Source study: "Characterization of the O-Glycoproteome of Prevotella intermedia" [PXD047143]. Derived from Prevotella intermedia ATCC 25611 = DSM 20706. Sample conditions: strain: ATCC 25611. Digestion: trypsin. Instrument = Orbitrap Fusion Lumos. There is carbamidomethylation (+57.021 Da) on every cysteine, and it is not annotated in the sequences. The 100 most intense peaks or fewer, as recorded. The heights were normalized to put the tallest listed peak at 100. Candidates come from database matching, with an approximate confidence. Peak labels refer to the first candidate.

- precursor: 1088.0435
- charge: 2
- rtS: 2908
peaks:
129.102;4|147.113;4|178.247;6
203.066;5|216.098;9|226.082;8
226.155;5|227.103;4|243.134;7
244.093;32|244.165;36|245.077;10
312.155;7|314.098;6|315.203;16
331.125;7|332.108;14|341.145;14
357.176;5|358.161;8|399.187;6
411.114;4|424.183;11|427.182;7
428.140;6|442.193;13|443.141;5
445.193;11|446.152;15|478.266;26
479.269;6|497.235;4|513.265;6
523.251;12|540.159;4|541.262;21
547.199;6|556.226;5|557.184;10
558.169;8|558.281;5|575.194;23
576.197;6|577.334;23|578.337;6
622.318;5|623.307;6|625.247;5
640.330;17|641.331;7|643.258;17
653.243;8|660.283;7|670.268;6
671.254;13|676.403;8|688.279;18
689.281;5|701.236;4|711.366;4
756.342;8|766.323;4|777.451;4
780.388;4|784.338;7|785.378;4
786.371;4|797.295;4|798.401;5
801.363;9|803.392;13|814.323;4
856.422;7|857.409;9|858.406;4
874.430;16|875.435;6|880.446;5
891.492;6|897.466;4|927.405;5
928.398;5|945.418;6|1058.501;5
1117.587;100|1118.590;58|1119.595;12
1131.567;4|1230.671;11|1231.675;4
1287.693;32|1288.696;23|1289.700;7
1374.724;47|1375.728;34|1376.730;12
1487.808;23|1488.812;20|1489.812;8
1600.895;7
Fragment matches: 147.113 = y1 +K, 244.165 = y2 +P, 315.203 = y3 +A, 478.266 = y4 +Y, 577.334 = y5 +V, 676.403 = y6 +V, 777.451 = y7 +T, 891.492 = y8 +N, 1117.587 = y10 +PE, 1230.671 = y11 +L, 1287.693 = y12 +G, 1374.724 = y13 +S, 1487.808 = y14 +L, 1600.895 = y15 +L, 244.093 = b2 +NE, 331.125 = b3 +S, 446.152 = b4 +D, 575.194 = b5 +E, 688.279 = b6 +L, 801.363 = b7 +L, 945.418 = b9 +SG, 1058.501 = b10 +L, 129.102 = y1-18, 226.155 = y2-18, 226.082 = b2-18, 314.098 = b3-17, 428.140 = b4-18, 557.184 = b5-18, 558.169 = b5-17, 670.268 = b6-18, 671.254 = b6-17, 784.338 = b7-17, 927.405 = b9-18, 216.098 = a2, 547.199 = a5, 660.283 = a6, 203.066 = internal-SD, 227.103 = internal-PE, 243.134 = internal-EL, 245.077 = internal-DE, 332.108 = internal-ESD, 341.145 = internal-PEN, 358.161 = internal-DEL, 442.193 = internal-PENT, 445.193 = internal-SDEL, 541.262 = internal-PENTV, 640.330 = internal-PENTVV, 479.269 = y4 isotope, 576.197 = b5 isotope, 578.337 = y5 isotope, 641.331 = internal-PENTVV isotope, 689.281 = b6 isotope, 1118.590 = y10 isotope, 1119.595 = y10 2nd isotope, 1231.675 = y11 isotope, 1288.696 = y12 isotope, 1289.700 = y12 2nd isotope, 1375.728 = y13 isotope, 1376.730 = y13 2nd isotope, 1488.812 = y14 isotope, 1489.812 = y14 2nd isotope
Proposed peptide: NESDELLSGLPENTVVYAPK (very high, 99%)
Molecular formula: C95H151N23O35
Precursor error: -0.8 ppm
Intensity explained: 79%
Bonds covered: 17 of 19
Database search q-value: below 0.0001
Precursor neutral mass: 2174.072 Da
Order not shown by the fragments: N1-E2, P11-E12